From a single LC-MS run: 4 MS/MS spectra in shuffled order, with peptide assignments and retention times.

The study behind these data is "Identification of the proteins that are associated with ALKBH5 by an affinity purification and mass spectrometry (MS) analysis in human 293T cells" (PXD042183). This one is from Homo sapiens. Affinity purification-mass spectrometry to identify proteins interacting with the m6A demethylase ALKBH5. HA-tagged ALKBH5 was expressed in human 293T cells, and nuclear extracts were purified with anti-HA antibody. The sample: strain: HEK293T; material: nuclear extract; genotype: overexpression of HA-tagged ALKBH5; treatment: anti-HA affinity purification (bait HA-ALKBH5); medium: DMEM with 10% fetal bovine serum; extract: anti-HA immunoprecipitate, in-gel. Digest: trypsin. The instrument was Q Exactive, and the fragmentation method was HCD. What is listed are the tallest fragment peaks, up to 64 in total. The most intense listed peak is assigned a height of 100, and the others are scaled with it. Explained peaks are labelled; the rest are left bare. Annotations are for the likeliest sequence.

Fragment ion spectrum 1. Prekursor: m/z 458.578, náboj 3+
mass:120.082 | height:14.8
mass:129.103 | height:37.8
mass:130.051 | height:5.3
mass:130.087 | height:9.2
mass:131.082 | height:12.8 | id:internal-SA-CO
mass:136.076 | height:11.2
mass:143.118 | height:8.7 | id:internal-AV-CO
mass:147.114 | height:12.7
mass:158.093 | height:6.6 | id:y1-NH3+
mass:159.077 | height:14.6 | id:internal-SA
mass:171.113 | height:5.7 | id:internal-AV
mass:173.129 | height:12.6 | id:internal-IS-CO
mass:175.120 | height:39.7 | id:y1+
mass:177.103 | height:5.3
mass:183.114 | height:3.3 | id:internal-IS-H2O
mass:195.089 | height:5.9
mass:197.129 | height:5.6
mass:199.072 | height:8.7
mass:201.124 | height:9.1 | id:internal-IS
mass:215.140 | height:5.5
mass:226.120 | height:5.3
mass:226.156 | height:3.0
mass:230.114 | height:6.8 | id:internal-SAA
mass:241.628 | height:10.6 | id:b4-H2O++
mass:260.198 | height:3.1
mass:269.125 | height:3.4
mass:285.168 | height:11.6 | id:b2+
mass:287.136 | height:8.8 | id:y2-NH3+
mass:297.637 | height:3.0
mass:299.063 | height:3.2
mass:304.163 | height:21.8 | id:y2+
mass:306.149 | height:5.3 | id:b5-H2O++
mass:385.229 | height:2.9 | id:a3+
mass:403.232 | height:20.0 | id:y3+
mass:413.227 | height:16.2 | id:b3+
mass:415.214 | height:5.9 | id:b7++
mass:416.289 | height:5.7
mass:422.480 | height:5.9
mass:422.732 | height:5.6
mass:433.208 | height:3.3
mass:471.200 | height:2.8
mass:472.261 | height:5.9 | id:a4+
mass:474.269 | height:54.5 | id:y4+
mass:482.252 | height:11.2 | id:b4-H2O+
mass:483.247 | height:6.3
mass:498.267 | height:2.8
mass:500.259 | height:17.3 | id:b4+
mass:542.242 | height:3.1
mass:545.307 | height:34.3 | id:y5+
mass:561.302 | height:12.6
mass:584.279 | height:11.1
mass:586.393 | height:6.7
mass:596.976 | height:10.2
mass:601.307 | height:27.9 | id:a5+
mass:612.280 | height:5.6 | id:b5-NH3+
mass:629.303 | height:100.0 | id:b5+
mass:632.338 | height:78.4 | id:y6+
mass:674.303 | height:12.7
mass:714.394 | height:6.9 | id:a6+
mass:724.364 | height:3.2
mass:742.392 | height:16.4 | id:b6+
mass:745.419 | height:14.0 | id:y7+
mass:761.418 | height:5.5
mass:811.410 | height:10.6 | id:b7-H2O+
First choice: RQQSEISAAVER
ID confidence: very high
Elution time: 12.5 minutes

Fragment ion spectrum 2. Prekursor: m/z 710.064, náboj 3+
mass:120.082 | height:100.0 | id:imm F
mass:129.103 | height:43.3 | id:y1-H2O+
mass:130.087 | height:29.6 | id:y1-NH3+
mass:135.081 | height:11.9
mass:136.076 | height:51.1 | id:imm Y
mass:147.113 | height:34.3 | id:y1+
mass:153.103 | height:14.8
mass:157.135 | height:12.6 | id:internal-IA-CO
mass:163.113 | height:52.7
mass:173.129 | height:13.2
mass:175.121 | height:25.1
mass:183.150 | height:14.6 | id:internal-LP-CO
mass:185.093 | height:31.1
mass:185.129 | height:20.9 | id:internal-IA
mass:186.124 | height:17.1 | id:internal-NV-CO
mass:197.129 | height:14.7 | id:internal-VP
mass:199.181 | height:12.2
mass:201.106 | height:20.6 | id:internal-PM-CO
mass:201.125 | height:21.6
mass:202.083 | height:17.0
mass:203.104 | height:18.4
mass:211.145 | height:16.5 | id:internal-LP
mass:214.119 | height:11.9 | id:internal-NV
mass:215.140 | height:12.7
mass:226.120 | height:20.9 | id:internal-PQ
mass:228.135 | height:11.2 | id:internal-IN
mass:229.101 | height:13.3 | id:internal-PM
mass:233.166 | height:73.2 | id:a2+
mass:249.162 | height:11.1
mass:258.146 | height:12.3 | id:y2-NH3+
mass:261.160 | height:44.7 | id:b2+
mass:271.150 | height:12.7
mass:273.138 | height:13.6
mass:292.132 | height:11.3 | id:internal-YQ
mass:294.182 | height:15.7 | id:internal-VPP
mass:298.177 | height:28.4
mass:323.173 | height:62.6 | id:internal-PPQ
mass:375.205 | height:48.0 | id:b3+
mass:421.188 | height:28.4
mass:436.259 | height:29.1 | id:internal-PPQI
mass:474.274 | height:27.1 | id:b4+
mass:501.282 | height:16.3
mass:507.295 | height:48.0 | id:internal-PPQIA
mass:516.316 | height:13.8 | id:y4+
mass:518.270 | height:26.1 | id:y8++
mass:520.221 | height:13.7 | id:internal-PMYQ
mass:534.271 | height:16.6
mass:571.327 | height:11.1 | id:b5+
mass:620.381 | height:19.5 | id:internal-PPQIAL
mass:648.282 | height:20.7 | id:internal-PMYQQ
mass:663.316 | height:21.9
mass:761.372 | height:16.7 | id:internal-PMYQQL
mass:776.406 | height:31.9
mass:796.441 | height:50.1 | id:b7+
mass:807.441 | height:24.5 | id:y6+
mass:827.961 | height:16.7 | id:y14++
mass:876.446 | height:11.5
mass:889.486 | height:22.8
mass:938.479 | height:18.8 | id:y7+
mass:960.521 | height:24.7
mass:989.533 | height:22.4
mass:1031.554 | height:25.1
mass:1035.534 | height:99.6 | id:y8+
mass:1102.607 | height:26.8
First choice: FINVPPQIALPMYQQLQK
ID confidence: very high
Elution time: 50.6 minutes

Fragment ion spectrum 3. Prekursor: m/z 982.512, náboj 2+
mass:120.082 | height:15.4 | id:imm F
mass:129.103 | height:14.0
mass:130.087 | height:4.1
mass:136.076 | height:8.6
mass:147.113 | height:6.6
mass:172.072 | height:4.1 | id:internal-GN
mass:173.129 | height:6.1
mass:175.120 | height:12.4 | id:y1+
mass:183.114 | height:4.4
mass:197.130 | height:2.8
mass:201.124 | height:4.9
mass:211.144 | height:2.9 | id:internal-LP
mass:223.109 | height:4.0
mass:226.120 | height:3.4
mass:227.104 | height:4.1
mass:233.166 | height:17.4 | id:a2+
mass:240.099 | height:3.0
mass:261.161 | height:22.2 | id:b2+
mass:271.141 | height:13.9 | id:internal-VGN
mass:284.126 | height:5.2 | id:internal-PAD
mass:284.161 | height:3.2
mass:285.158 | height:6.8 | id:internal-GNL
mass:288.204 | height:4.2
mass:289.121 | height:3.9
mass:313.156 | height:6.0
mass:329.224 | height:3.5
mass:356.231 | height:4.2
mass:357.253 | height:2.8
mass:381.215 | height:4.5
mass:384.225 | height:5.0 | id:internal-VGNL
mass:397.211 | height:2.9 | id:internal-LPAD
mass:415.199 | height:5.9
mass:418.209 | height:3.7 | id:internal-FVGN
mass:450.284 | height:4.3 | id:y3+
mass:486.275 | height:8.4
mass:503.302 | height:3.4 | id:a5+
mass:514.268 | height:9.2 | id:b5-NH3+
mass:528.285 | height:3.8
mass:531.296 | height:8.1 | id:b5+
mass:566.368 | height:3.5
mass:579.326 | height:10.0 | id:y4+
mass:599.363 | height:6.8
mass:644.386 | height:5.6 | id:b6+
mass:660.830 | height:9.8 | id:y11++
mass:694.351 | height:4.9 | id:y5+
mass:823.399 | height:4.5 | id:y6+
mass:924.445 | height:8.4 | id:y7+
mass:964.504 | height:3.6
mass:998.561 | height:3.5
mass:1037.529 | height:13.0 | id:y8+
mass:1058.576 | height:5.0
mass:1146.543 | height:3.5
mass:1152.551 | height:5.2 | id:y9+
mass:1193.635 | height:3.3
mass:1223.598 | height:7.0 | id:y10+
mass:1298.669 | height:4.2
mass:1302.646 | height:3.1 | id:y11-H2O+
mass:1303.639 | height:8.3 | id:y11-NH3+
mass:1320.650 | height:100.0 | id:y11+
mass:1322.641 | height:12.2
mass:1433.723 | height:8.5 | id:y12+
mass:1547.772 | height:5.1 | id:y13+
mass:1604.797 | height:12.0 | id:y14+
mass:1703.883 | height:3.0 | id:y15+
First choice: LFVGNLPADITEDEFKR
ID confidence: very high
Elution time: 44.7 minutes

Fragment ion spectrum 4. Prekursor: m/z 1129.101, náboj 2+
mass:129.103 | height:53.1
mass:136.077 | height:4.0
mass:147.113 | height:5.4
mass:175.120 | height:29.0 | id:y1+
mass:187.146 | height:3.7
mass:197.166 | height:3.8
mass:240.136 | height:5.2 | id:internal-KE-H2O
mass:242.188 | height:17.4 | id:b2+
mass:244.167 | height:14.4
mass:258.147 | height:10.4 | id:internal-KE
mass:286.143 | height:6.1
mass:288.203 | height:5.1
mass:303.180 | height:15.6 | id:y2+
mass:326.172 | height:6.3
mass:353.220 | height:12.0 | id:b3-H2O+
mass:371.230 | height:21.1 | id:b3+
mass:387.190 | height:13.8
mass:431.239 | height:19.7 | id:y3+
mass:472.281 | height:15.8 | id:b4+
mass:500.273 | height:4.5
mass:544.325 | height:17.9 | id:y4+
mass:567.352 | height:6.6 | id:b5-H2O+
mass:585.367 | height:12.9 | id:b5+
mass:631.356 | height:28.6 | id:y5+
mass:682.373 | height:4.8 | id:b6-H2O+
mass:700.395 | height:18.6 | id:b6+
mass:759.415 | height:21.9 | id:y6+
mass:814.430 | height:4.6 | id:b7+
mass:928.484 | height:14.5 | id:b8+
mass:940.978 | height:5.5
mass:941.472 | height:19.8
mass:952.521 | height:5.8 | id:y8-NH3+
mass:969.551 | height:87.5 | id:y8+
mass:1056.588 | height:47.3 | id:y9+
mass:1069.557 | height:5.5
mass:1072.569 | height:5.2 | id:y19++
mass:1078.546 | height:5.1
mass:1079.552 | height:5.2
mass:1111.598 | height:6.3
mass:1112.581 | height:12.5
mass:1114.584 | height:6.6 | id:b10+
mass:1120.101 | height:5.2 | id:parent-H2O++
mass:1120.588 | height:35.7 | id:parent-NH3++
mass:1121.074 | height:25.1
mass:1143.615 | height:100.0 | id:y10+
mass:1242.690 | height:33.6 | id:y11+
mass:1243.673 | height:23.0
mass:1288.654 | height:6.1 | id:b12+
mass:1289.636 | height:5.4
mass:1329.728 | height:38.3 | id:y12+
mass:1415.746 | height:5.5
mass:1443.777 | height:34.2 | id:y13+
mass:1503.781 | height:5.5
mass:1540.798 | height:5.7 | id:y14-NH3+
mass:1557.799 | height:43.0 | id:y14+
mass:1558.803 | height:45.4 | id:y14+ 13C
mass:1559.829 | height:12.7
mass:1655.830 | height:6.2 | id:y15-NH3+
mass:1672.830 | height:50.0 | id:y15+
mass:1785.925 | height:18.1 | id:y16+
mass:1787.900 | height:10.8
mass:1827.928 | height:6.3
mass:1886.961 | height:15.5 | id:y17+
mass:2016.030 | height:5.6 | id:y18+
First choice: LKETIDNNSVSSPLQSLQQR
ID confidence: very high
Elution time: 35.0 minutes